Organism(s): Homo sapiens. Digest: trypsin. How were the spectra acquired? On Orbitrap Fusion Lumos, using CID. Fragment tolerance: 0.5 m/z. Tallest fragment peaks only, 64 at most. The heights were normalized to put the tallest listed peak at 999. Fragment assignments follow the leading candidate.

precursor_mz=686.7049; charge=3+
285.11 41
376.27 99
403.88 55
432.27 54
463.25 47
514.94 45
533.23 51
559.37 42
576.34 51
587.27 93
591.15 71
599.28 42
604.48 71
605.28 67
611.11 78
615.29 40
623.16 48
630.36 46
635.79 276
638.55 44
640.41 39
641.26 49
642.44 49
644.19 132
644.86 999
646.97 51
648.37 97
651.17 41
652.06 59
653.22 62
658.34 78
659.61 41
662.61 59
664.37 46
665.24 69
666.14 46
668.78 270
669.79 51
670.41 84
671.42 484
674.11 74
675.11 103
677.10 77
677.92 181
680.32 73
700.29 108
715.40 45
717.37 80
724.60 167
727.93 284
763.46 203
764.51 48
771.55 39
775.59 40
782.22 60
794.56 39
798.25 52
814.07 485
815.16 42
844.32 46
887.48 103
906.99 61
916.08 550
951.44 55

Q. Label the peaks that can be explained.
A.
| m/z | ion |
|---|---|
| 376.27 | y1 +K[TMT6plex] |
| 463.25 | y2 +S |
| 591.15 | y3 +Q |
| 671.42 | y10(2+) |
| 727.93 | y11(2+) +I |
| 763.46 | y12(2+) +A |
| 887.48 | y14(2+) +FT |
| 916.08 | y15(2+) +G |
| 285.11 | b3 +NLG |
| 717.37 | b7 |
| 700.29 | b7-17 |
| 814.07 | y13(2+) or b8 |

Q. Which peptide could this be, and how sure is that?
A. NLGFTAIPLHGQMSQSK[TMT6plex]
Estimated confidence: 99%
Could also be: none in contention

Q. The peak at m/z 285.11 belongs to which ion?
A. The ion b3 accounts for m/z 285.11: the first 3 residues (NLG), charge 1+.

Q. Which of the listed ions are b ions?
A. b3 and b7.